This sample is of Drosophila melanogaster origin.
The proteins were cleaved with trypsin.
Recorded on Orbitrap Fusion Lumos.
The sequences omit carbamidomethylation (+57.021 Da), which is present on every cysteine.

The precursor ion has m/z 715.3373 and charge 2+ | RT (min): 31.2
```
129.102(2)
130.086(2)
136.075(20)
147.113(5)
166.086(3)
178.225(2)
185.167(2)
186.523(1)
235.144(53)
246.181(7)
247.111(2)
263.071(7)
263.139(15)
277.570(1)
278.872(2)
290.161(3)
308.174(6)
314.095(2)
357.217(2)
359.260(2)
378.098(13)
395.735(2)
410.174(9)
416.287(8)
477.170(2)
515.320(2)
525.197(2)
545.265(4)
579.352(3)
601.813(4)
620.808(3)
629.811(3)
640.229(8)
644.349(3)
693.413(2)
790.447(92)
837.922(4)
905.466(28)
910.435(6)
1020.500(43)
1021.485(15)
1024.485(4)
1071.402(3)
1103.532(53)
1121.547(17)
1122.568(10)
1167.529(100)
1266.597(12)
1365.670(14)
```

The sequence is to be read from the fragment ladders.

Precursor at m/z 715.3373 and 2+, hence neutral mass 1428.660 Da.

y fragments, read from the C-terminus, starting with one water and one proton (19.018):
y1 147.113: +128.095 = K
y2 246.181: +99.068 = V
y3 359.260: +113.079 = L/I
y4 416.287: +57.027 = G
y5 579.352: +163.065 = Y
y7 790.447: +211.095 = a gap that could be N + P
y8 905.466: +115.019 = D
y9 1020.500: +115.034 = D
y10 1167.529: +147.029 = M(+15.99)
y11 1266.597: +99.068 = V
Taking the last y ion from MH+ leaves 163.07 = Y

We read the b series from the N-terminus, starting from a proton (1.007):
b2 263.139: +262.132 = a gap that could be V + Y
b3 410.174: +147.035 = M(+15.99)
b4 525.197: +115.023 = D
b5 640.229: +115.032 = D
b ion 1071.402: +431.173 = an unresolved gap
Whole peptide (MH+, less water) minus the last b ion: 340.25 = an unresolved gap

Sequence with mass gaps: YVM(ox)DD[211.095 Da]YGLVK. Any L could be I.

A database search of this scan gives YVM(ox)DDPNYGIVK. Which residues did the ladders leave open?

211.095 Da is PN, whose residues add up to 211.096.
Its calculated mass is 1428.660 Da, and the precursor gives 1428.660.

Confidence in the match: 0.99
Marked peaks: y1-18 at 129.10, y1-17 at 130.09, Y immonium at 136.08, y1 at 147.11, a2 at 235.14, y2 at 246.18, VM(ox) internal at 247.11, M(ox)D internal at 263.07, b2 at 263.14, y3 at 359.26, M(ox)DD internal at 378.10, b3 at 410.17, y4 at 416.29, b4 at 525.20, y5 at 579.35, b5 at 640.23, y7 at 790.45, y8 at 905.47, y9 at 1020.50, b9 at 1071.40, y10-64 at 1103.53, y10 at 1167.53, y11 at 1266.60